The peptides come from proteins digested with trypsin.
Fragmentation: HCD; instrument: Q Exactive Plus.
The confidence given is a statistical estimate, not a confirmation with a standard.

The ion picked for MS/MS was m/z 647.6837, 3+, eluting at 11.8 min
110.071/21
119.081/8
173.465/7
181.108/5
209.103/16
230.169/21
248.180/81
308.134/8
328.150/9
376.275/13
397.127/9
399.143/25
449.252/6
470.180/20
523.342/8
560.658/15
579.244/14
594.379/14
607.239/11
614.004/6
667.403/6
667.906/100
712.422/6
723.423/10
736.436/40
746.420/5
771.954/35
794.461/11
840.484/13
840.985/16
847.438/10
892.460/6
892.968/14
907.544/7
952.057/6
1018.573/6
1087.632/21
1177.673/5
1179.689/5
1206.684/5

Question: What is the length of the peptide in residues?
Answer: 13 residues.

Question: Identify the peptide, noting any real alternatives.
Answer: (tmt)-TC(cam)HAHPTLAEAFK(tmt) (confidence 0.99)

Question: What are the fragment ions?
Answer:
immonium H 110.071
tag ion 230.169
y1 376.275
y2 523.342
y3 594.379
y4 723.423
y5 794.461
y6 907.544
y8-H2O 1087.632

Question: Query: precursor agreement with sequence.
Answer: Calc. m/z 647.6854, error -2.6 ppm.

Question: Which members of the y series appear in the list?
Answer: y1, y2, y3, y4, y5 and y6.

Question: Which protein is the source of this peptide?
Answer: Dihydrolipoamide dehydrogenase (CTHT_0048590, G0SB20, Chaetomium thermophilum), residues 479 to 491.

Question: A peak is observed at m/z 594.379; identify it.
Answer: What appears at m/z 594.379 is y3, namely the last 3 residues (AFK), charge 1+.